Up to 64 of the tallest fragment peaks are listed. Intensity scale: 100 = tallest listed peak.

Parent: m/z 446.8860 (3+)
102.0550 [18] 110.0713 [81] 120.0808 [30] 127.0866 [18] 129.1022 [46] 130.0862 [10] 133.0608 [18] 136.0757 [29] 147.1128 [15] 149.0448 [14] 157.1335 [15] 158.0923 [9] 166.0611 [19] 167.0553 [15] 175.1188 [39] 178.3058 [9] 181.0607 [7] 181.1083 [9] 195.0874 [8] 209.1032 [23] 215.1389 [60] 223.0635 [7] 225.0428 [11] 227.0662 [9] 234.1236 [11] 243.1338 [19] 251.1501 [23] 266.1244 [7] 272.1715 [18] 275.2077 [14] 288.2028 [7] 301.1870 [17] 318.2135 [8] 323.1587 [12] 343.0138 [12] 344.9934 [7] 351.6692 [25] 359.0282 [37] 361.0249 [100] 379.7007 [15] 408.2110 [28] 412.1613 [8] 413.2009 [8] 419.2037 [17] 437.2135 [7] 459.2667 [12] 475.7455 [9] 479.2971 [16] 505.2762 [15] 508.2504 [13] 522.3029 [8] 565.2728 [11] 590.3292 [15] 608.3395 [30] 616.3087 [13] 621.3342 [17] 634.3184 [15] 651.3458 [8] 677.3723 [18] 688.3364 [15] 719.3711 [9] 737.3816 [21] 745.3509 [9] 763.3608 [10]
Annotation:
* 133.0608 = y1 +N
* 251.1501 = b2 +IH
* 437.2135 = b4 +DA
* 621.3342 = b6 +IA
* 379.7007 = b7 2+ +H
* 408.2110 = b8 2+ +G
* 419.2037 = b4-H2O
* 102.0550 = Imm-E
* 110.0713 = Imm-H
* 136.0757 = Imm-Y
Plausible peptides:
1) IHDAIAHGYVEN, probability 80%
Neutral mass: 1337.636 Da

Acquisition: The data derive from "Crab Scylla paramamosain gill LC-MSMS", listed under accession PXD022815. The analysed material came from Scylla paramamosain. Gill proteins extracted with 8 M urea and sonication, cleaned up, separated by SDS-PAGE in five fractions, in-gel trypsin digestion, fractions pooled; C18 nanoLC with 194 min gradient on Orbitrap Fusion Lumos, DDA HCD; MaxQuant LFQ. The peptides come from proteins digested with trypsin. Spectra from Orbitrap Fusion Lumos, fragmentation method HCD.